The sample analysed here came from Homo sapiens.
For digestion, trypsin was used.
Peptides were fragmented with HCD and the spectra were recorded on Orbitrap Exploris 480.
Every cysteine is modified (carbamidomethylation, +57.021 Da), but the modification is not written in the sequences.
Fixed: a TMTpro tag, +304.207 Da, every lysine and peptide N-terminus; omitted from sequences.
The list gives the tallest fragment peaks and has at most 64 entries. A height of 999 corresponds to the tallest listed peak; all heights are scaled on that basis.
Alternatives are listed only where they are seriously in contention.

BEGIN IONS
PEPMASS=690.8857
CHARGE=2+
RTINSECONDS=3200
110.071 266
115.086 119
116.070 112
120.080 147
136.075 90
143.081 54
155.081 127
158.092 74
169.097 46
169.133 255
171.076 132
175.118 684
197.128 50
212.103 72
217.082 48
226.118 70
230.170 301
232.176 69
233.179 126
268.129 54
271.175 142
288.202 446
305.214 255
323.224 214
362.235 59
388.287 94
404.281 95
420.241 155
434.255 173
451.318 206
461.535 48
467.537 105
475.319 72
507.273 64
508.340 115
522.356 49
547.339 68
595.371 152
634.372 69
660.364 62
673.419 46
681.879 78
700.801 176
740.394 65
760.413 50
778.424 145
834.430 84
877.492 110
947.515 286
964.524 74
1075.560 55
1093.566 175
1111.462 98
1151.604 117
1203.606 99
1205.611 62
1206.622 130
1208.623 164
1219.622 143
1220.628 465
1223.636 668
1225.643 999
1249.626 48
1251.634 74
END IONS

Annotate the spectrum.
175.118 y1, 288.202 y2, 947.515 y9, 305.214 cleaved tag, 1093.566 b8, 434.255 b1, 778.424 b5, 271.175 y2-NH3, 877.492 b6, 834.430 y8, 681.879 parent-H2O++, 158.092 y1-NH3, 964.524 b7, 634.372 b3, 547.339 b2, 660.364 y6, 1075.560 b8-H2O, 760.413 b5-H2O

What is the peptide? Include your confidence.
Q[+0.9840]LSSGVSEIR
Assignment confidence: 0.99
Could also be: -